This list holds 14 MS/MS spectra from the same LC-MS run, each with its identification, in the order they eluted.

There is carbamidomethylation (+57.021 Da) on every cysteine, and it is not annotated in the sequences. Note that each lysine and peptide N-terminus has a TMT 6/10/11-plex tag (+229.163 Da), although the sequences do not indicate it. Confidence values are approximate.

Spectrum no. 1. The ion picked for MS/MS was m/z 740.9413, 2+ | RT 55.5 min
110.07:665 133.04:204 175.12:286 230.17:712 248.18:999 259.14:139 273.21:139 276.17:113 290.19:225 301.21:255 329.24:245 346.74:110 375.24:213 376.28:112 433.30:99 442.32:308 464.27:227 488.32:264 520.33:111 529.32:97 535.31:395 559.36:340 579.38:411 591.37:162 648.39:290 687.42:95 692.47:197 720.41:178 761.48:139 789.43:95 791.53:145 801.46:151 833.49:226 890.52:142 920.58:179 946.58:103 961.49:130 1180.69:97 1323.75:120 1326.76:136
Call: AYAIIEASGK, probability 99%
Mods: only the fixed ones | Error: -1.5 ppm | Bond coverage: 9 of 9
Assignments:
- tag ion, 230.17
- a1+, 273.21
- b1+, 301.21
- y1+, 376.28
- y2+, 433.30
- b2+, 464.27
- y3+, 520.33
- b3+, 535.31
- y4+, 591.37
- b4+, 648.39
- y5+, 720.41
- b5+, 761.48
- y6+, 833.49
- b6+, 890.52
- y7+, 946.58
- y9+, 1180.69

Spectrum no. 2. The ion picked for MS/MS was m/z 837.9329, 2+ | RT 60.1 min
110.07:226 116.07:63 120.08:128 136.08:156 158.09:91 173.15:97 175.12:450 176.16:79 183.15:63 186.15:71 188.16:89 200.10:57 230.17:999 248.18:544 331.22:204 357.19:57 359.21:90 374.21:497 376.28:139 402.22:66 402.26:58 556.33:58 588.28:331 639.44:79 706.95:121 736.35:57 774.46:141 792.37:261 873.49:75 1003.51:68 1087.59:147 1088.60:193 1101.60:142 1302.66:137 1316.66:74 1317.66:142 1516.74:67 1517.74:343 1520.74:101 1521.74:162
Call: EGGDFGPILADAQR, probability 90%
Mods: only the fixed ones | Error: -3.8 ppm | Bond coverage: 5 of 13
Assignments:
- immonium F, 120.08
- y1-NH3+, 158.09
- y1+, 175.12
- tag ion, 230.17
- a1+, 331.22
- y3-NH3+, 357.19
- b1+, 359.21
- y3+, 374.21
- b4+, 588.28
- b6+, 792.37
- y10+, 1087.59
- y10+ iso1, 1088.60
- y13+, 1316.66

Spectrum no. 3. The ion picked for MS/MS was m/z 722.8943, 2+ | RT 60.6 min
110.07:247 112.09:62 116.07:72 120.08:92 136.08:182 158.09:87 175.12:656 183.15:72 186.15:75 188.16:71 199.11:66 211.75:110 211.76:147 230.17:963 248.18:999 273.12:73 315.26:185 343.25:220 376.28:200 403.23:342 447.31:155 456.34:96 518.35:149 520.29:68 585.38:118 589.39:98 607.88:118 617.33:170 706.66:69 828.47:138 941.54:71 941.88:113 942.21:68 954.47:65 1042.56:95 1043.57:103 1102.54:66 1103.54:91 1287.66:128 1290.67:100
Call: ILEAGDVDLDR, probability 99%
Mods: only the fixed ones | Error: -2.2 ppm | Bond coverage: 6 of 10
Assignments:
- immonium R-NH3, 112.09
- y1-NH3+, 158.09
- y1+, 175.12
- tag ion, 230.17
- y2-NH3+, 273.12
- a1+, 315.26
- b1+, 343.25
- y3+, 403.23
- b2+, 456.34
- b3+, 585.38
- y5+, 617.33
- b6+, 828.47
- b8+, 1042.56
- b8+ iso1, 1043.57
- y10+, 1102.54

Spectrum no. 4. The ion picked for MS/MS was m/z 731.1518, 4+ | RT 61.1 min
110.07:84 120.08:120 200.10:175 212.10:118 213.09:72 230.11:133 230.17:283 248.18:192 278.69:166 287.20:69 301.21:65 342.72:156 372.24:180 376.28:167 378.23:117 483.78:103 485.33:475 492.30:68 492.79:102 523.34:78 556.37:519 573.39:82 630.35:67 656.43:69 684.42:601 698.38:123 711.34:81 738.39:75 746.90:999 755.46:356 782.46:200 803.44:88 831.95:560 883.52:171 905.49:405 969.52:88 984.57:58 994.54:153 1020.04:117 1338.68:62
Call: AAIAQAQTQFGLPSTGRPDSATFK, probability 99%
Mods: only the fixed ones | Error: -1.1 ppm | Bond coverage: 17 of 23
Assignments:
- immonium F, 120.08
- int AQ, 200.10
- int QT-H2O, 212.10
- int PD, 213.09
- int QT, 230.11
- tag ion, 230.17
- b1+, 301.21
- b2+, 372.24
- y1+, 376.28
- b3+, 485.33
- y2+, 523.34
- b4+, 556.37
- a5+, 656.43
- b5+, 684.42
- y11++, 698.38
- y12-NH3++, 738.39
- y12++, 746.90
- b6+, 755.46
- y5+, 782.46
- y13++, 803.44
- y14++, 831.95
- b7+, 883.52
- y15++, 905.49
- y16++, 969.52
- b8+, 984.57
- y7+, 994.54
- y17++, 1020.04

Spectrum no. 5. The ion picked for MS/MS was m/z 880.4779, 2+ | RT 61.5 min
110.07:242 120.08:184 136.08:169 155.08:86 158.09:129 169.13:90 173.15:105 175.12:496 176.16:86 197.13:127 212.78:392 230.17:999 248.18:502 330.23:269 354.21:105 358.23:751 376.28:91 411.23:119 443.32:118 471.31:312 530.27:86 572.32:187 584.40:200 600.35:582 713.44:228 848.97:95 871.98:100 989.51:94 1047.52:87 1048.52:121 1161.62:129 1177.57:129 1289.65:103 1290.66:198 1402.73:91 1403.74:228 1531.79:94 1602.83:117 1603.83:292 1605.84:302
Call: QILEANFDATGPVR, probability 90%
Mods: only the fixed ones | Error: -3.1 ppm | Bond coverage: 6 of 13
Assignments:
- immonium F, 120.08
- int GP, 155.08
- y1-NH3+, 158.09
- int PV-CO, 169.13
- y1+, 175.12
- int PV, 197.13
- tag ion, 230.17
- a1+, 330.23
- y3-NH3+, 354.21
- b1+, 358.23
- y4-NH3+, 411.23
- a2+, 443.32
- b2+, 471.31
- b3+, 584.40
- y6+, 600.35
- b4+, 713.44
- y10+, 1047.52
- y12+, 1289.65
- y13+, 1402.73

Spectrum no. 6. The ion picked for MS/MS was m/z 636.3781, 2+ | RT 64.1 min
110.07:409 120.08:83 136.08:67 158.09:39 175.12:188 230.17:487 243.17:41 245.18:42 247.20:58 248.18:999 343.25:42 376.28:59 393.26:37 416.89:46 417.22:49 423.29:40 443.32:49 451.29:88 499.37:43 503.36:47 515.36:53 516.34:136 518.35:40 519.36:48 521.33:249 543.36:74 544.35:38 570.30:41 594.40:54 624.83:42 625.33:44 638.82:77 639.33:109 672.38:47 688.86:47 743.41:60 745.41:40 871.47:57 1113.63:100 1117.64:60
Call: LEEAAQLLR, probability 90%
Mods: only the fixed ones | Error: -2.5 ppm | Bond coverage: 5 of 8
Assignments:
- y1-NH3+, 158.09
- y1+, 175.12
- tag ion, 230.17
- b1+, 343.25
- b4+, 672.38
- b5+, 743.41
- b6+, 871.47

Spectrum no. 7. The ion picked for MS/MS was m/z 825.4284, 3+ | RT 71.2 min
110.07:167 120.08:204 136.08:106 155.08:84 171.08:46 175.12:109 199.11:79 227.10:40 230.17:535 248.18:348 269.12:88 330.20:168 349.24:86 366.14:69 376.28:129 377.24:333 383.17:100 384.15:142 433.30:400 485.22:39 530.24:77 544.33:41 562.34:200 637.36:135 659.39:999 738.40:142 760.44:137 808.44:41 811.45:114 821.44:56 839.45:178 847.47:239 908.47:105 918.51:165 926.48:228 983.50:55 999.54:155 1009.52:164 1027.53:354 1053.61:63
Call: FPYTTSTPGNNFASTPEGK, probability 99%
Mods: only the fixed ones | Error: +4.1 ppm | Bond coverage: 13 of 18
Assignments:
- immonium F, 120.08
- immonium Y, 136.08
- int PG, 155.08
- int TP, 199.11
- int PE, 227.10
- tag ion, 230.17
- int PGN, 269.12
- y4++, 330.20
- a1+, 349.24
- y1+, 376.28
- b1+, 377.24
- int PGNN, 383.17
- y2+, 433.30
- int PGNNF, 530.24
- y3-H2O+, 544.33
- y3+, 562.34
- b3+, 637.36
- y4+, 659.39
- b4+, 738.40
- y5+, 760.44
- a5+, 811.45
- b5-H2O+, 821.44
- b5+, 839.45
- y6+, 847.47
- b6-H2O+, 908.47
- y7+, 918.51
- b6+, 926.48
- a7+, 999.54
- b7-H2O+, 1009.52
- b7+, 1027.53

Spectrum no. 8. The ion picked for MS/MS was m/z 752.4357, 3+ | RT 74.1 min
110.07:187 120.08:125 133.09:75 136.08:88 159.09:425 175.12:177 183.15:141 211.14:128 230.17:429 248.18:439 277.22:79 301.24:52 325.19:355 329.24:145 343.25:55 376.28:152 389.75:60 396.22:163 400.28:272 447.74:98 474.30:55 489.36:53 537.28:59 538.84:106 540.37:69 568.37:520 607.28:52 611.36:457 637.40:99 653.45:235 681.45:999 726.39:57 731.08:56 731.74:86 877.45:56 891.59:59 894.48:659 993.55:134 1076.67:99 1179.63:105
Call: VAPAIPLNAWVPADHSVIR, probability 99%
Mods: only the fixed ones | Error: +2.8 ppm | Bond coverage: 12 of 18
Assignments:
- immonium H, 110.07
- immonium W, 159.09
- y1+, 175.12
- int IP-CO, 183.15
- int IP, 211.14
- tag ion, 230.17
- a1+, 301.24
- int PLN, 325.19
- b1+, 329.24
- int PLNA, 396.22
- b2+, 400.28
- y8++, 447.74
- y4+, 474.30
- a4+, 540.37
- b4+, 568.37
- int PADHSV, 607.28
- y5+, 611.36
- a5+, 653.45
- b5+, 681.45
- y6+, 726.39
- y8-NH3+, 877.45
- b7+, 891.59
- y8+, 894.48
- y9+, 993.55
- b9+, 1076.67
- y10+, 1179.63

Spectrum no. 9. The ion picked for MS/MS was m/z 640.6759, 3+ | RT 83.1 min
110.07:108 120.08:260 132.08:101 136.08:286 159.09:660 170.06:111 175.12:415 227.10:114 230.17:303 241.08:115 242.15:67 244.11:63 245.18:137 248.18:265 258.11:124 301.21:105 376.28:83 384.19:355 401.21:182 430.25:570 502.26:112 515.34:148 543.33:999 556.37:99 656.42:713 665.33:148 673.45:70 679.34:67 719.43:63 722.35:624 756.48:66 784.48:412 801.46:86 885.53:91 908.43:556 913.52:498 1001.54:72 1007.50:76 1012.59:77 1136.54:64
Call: AEILQEVWGYTPER, probability 99%
Mods: only the fixed ones | Error: +3.5 ppm | Bond coverage: 12 of 13
Assignments:
- immonium Y, 136.08
- immonium W, 159.09
- y1+, 175.12
- int PE, 227.10
- tag ion, 230.17
- int LQ, 242.15
- int WG, 244.11
- int QE, 258.11
- b1+, 301.21
- y3-NH3+, 384.19
- y3+, 401.21
- b2+, 430.25
- y4+, 502.26
- a3+, 515.34
- b3+, 543.33
- b4+, 656.42
- y5+, 665.33
- y6+, 722.35
- a5+, 756.48
- b5+, 784.48
- a6+, 885.53
- y7+, 908.43
- b6+, 913.52
- y8+, 1007.50
- b7+, 1012.59
- y9+, 1136.54

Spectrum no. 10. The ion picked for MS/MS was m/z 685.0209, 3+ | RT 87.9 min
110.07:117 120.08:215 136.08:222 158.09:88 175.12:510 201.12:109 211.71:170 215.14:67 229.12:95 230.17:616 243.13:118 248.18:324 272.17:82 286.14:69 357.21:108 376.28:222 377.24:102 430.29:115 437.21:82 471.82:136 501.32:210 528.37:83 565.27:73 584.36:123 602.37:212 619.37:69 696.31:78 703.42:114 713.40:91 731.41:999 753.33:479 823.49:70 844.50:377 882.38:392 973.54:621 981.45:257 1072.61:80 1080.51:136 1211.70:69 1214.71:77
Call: SLATELEVVEGMQFDR, probability 99%
Mods: only the fixed ones | Error: +0.4 ppm | Bond coverage: 13 of 15
Assignments:
- immonium F, 120.08
- y1-NH3+, 158.09
- y1+, 175.12
- int EV-CO, 201.12
- int EL-CO, 215.14
- int EV, 229.12
- tag ion, 230.17
- int EL, 243.13
- int VEG, 286.14
- b2+, 430.29
- y3+, 437.21
- b3+, 501.32
- y4+, 565.27
- b4-H2O+, 584.36
- b4+, 602.37
- y5+, 696.31
- a5+, 703.42
- b5-H2O+, 713.40
- b5+, 731.41
- y6+, 753.33
- b6+, 844.50
- y7+, 882.38
- b7+, 973.54
- y8+, 981.45
- b8+, 1072.61
- y9+, 1080.51

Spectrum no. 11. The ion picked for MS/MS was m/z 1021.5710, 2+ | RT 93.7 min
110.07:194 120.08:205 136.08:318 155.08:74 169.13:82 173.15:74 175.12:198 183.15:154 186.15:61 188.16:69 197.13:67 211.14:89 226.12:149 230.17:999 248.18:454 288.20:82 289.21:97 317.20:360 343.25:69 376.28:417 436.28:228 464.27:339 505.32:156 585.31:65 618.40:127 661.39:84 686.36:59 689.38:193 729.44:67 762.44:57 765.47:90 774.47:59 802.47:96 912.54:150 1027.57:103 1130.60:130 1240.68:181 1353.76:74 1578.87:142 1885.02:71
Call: SFPQIGGVDFFLEK, probability 99%
Mods: only the fixed ones | Error: -0.8 ppm | Bond coverage: 10 of 13
Assignments:
- immonium F, 120.08
- int PQ, 226.12
- tag ion, 230.17
- a1+, 289.21
- b1+, 317.20
- y1+, 376.28
- a2+, 436.28
- b2+, 464.27
- y2+, 505.32
- y3+, 618.40
- a4+, 661.39
- b4+, 689.38
- y4+, 765.47
- a5+, 774.47
- b5+, 802.47
- y5+, 912.54
- y6+, 1027.57
- b9+, 1130.60
- y9+, 1240.68
- y10+, 1353.76
- y12+, 1578.87

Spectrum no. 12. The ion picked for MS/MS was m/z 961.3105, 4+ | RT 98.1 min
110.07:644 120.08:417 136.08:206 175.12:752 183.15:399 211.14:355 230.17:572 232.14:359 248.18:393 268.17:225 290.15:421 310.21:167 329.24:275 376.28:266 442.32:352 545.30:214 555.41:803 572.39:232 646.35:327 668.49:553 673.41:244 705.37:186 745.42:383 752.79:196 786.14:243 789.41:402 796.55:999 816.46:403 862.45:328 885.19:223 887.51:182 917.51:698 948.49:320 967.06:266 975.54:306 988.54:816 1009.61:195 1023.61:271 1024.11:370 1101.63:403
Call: VLIIQPIGAIEQHGPHLPLVVDTAIATAVTGEALR, probability 90%
Mods: only the fixed ones | Error: +2.5 ppm | Bond coverage: 16 of 34
Assignments:
- immonium H, 110.07
- y1+, 175.12
- int PI-CO, 183.15
- int PI, 211.14
- tag ion, 230.17
- int PIG, 268.17
- int PLV, 310.21
- b1+, 329.24
- b2+, 442.32
- y5+, 545.30
- b3+, 555.41
- y6+, 646.35
- b4+, 668.49
- y7+, 745.42
- b19+++, 752.79
- b5+, 796.55
- y8+, 816.46
- y9+, 917.51
- b16++, 967.06
- y10+, 988.54
- b17++, 1023.61
- b17++ iso1, 1024.11
- y11+, 1101.63

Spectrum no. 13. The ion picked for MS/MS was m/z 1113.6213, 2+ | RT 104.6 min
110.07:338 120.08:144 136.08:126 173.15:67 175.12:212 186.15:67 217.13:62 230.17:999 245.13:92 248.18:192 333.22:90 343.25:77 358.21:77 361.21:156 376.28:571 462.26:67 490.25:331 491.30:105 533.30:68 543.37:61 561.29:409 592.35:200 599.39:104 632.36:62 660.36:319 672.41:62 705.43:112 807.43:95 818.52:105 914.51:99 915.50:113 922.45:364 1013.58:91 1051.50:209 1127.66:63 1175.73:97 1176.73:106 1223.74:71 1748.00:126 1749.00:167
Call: MEAVFDEPFILITDK, probability 90%
Mods: only the fixed ones | Error: +9.9 ppm | Bond coverage: 12 of 14
Assignments:
- immonium F, 120.08
- int PF-CO, 217.13
- tag ion, 230.17
- int PF, 245.13
- a1+, 333.22
- int PFI, 358.21
- b1+, 361.21
- y1+, 376.28
- a2+, 462.26
- b2+, 490.25
- y2+, 491.30
- a3+, 533.30
- b3+, 561.29
- y3+, 592.35
- a4+, 632.36
- b4+, 660.36
- y4+, 705.43
- b5+, 807.43
- y5+, 818.52
- b6+, 922.45
- b7+, 1051.50
- y8+, 1175.73
- y8+ iso1, 1176.73
Probable co-eluting peptide: LTVEQNVILTHIPDAQLPTLLAEPLLTR, charge 3, m/z 1113.32; its peaks: y1+ 175.12, b3+ 543.37, y5+ 599.39, b4+ 672.41, b6+ 914.51, b7+ 1013.58, y11+ 1223.74, y16+ 1748.00

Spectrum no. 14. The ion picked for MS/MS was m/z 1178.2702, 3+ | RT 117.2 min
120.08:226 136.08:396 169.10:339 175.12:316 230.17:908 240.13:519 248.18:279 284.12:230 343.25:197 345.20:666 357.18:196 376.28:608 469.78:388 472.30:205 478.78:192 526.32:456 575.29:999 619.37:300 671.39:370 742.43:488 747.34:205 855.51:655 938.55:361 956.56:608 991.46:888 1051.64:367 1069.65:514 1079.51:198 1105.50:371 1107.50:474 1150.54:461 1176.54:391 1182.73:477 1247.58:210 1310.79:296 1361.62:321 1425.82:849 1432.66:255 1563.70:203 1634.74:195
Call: IAQEALTLLQDPAAYAAMANAANPFGDGQASGR, probability 99%
Mods: only the fixed ones | Error: +7.6 ppm | Bond coverage: 20 of 32
Assignments:
- immonium F, 120.08
- immonium Y, 136.08
- int PA, 169.10
- y1+, 175.12
- tag ion, 230.17
- int PAA, 240.13
- int DPA, 284.12
- b1+, 343.25
- int LQD, 357.18
- y6+, 575.29
- b4+, 671.39
- b5+, 742.43
- y8+, 747.34
- b6+, 855.51
- b7-H2O+, 938.55
- b7+, 956.56
- y10+, 991.46
- b8-H2O+, 1051.64
- b8+, 1069.65
- y11+, 1105.50
- y12+, 1176.54
- b9+, 1182.73
- y13+, 1247.58
- b10+, 1310.79
- y14+, 1361.62
- b11+, 1425.82
- y15+, 1432.66
- y16+, 1563.70
- y17+, 1634.74

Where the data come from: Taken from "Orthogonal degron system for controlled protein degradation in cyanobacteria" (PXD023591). The sample comes from Synechococcus elongatus PCC 7942 = FACHB-805. The study installs and optimizes an orthogonal degron system for inducible, controlled protein degradation in the cyanobacterium Synechococcus elongatus PCC 7942. Proteome-wide effects were assessed by TMT-labelled quantitative proteomics comparing uninduced cultures with cultures induced for 2 h and 4 h, three replicates each, all multiplexed in one run. Acetone precipitation, TFE-assisted reduction/alkylation, trypsin/LysC digestion, C18 StageTip cleanup, TMT labelling and pooling; nanoLC C18 125-min gradient on Q Exactive HF-X, top-15 HCD DDA. Sample details: strain: PCC 7942; method: TMT labelling, nanoLC-MS/MS Q Exactive HF-X, HCD DDA; mixed conditions: uninduced, 2 h induced, 4 h induced degron system (3 replicates each). The digest was prepared with trypsin.